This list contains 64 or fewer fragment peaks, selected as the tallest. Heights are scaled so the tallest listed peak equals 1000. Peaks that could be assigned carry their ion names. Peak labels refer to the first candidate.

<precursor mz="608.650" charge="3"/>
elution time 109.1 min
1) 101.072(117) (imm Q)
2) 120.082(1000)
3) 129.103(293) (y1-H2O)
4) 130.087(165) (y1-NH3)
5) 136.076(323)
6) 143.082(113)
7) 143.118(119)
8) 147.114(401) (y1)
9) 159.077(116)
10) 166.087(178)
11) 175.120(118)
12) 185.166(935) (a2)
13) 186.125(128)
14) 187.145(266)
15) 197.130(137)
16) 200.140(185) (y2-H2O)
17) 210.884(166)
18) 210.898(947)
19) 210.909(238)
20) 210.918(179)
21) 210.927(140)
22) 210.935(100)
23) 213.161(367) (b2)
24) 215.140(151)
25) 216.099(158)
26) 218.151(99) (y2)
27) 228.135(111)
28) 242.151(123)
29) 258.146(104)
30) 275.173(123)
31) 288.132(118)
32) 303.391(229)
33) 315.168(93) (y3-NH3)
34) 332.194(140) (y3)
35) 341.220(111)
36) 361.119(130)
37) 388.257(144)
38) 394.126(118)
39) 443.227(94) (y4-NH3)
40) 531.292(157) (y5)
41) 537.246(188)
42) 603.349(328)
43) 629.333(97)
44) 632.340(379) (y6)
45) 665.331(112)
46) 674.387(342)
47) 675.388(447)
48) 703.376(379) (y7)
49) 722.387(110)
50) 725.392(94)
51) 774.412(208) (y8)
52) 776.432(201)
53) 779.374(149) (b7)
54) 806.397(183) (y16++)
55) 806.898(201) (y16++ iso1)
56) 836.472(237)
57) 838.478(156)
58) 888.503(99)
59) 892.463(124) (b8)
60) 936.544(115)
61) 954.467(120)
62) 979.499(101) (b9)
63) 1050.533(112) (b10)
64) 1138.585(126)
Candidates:
* IVAC(+57.02)EIALSAAATAQNAK plus a sodium ion in place of a proton (+21.982 Da), site not determined (prob. 0.90)
Protein: MICOS complex subunit Mic60 (Mitofilin, P91928)
Residues: 299-316
Protein's organism: Drosophila melanogaster

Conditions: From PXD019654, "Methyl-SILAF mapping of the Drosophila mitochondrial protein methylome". The biological source of the sample is Drosophila melanogaster. Proteins were subjected to digestion with trypsin. Frag. method: HCD.